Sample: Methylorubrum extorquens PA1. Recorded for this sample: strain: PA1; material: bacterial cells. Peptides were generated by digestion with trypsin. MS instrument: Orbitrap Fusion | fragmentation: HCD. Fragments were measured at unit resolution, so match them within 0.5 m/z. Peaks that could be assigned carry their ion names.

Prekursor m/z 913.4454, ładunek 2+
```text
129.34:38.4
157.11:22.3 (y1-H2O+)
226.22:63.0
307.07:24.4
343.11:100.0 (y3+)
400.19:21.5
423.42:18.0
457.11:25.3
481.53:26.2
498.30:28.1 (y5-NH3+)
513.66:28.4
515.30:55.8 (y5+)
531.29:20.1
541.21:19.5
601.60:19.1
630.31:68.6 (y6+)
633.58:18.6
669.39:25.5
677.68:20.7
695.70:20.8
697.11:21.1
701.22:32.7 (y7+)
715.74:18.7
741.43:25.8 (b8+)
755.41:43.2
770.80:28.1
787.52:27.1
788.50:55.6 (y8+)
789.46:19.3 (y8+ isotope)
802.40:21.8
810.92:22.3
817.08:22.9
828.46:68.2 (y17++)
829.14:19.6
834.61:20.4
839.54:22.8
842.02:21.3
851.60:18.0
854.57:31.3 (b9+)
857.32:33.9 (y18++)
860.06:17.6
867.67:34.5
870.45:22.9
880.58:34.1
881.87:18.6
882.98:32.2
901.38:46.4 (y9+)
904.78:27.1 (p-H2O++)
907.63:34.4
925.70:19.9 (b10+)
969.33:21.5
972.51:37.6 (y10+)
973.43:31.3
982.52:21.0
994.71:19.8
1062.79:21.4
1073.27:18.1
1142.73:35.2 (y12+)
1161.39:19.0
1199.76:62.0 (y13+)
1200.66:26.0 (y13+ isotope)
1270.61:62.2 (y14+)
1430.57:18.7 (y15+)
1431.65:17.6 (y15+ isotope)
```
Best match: LGPQC(cam)AGGLALSAN(deam)GDPAR (prob. 0.99)
Calculated mass: 1824.8788 Da
Error: -1.4 ppm
Share of listed intensity explained: 46%
Bonds covered: 14 of 18
Source protein: Molybdenum cofactor guanylyltransferase (mobA, A0A2N9AJ01)
Protein positions: 51-69
Organism: Methylorubrum extorquens